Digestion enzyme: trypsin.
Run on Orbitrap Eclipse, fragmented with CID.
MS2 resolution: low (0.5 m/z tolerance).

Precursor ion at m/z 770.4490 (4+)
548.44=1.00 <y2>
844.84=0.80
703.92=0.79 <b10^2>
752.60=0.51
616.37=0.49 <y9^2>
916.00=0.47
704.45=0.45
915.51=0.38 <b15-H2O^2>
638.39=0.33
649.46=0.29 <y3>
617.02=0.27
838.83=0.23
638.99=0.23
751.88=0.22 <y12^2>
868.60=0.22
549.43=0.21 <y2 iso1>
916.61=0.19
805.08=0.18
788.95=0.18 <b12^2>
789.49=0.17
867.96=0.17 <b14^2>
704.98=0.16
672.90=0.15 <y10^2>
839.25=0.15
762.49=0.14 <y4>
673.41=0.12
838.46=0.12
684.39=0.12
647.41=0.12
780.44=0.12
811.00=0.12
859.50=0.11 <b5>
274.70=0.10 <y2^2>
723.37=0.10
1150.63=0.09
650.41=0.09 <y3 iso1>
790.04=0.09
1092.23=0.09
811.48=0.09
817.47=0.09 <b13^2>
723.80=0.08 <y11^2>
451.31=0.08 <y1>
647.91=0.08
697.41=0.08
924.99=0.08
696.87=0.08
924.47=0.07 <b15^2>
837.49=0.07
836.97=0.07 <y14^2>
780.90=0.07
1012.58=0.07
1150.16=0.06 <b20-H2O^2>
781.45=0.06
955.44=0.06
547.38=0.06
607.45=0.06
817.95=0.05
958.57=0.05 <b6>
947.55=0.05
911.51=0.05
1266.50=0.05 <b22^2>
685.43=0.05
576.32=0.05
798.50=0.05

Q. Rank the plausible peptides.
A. (tmtpro)-LSPWAVATYLLGGTLPDGTVITPK(tmtpro)
Confidence: firm
Could also be: none close

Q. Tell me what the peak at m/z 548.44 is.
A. mz=548.44; ion=y2; description=the last 2 residues (PK), charge 1+

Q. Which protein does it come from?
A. ATPase dynein-related AAA domain-containing protein (KY5_4894, A0A291QE66), residues 66 to 89 (other genes whose proteins hold it: 1).